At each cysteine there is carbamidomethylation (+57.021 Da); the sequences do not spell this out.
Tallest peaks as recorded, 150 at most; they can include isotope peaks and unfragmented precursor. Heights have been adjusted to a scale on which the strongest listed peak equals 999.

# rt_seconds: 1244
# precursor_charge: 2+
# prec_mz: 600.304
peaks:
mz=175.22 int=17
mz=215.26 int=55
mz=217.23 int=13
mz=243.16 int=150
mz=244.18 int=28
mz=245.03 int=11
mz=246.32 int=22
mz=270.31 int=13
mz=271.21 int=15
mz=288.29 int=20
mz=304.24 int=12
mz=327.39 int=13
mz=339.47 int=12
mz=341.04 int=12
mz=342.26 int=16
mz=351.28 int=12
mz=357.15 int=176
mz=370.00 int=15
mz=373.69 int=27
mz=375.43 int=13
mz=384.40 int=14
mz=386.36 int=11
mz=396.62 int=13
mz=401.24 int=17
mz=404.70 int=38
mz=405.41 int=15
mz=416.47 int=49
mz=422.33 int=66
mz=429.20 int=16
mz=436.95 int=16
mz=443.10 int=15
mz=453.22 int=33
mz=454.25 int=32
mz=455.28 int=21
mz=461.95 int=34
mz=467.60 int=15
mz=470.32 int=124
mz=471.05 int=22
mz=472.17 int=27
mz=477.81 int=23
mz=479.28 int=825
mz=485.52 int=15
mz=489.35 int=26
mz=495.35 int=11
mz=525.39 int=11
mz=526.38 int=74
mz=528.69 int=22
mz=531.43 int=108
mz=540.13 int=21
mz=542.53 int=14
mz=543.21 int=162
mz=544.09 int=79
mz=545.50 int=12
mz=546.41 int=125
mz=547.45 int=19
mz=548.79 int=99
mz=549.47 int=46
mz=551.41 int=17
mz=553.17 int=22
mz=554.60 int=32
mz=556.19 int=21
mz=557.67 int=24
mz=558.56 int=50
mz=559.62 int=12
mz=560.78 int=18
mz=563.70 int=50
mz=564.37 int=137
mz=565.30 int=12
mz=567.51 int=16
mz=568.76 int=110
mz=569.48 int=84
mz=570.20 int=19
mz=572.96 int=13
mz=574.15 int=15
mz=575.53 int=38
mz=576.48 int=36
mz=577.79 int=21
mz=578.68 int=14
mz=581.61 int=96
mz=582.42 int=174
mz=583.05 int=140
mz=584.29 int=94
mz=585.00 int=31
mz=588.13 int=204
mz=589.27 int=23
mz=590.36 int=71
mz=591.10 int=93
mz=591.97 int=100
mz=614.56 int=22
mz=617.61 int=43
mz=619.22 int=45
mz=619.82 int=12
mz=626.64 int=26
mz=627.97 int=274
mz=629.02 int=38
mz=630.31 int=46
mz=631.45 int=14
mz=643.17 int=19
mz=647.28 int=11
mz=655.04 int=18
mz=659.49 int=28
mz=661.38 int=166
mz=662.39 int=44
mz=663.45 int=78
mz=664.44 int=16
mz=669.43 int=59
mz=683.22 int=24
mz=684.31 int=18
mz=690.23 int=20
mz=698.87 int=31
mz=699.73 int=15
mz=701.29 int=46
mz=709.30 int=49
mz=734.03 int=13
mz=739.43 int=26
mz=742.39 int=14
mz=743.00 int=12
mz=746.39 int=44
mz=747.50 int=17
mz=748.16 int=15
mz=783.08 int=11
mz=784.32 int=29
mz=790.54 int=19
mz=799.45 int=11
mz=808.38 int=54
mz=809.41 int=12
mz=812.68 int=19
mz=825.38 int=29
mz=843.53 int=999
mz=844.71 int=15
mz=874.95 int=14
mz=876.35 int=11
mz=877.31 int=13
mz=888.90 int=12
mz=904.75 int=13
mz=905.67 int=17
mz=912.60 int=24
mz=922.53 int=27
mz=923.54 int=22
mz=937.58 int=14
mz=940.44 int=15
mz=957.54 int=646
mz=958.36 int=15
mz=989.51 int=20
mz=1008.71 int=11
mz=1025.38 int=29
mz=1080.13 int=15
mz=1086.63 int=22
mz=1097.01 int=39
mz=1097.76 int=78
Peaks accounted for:
y4	531.43
y5 +Q	659.49
y6 +S	746.39
y7 +P	843.53
y8 +N	957.54
y8^2	479.28
y9 +E	1086.63
b2 +IE	243.16
b3 +N	357.15
b6 +PSQ	669.43
b7 +D	784.32
b8 +Q	912.60
y7-H2O	825.38
y8-H2O^2	470.32
a2	215.26
y6 M+1	747.50
y7 M+1	844.71
y8 M+1	958.36
Suggested sequence: IENPSQDQLR
Conf.: 99%
PTMs: none | Formula: C49H82N16O19 | Calculated monoisotopic mass: 1198.5942 Da | Matched intensity: 41% | Bonds covered: 8 of 9 | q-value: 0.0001 | Measured neutral mass: 1198.593 Da | Order not fixed by the main ion series: L9-R10

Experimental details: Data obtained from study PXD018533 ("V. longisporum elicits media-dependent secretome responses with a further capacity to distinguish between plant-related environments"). Sample source (organism): Verticillium longisporum. Recorded for this sample: strain: Vl43; material: culture supernatant (exoproteome); medium: simulated xylem medium; time: 4 days in test medium after 4 days pre-culture. The digest was prepared with trypsin. MS2 spectra: CID, acquired on LTQ Orbitrap Velos. Fragment tolerance: 0.5 m/z.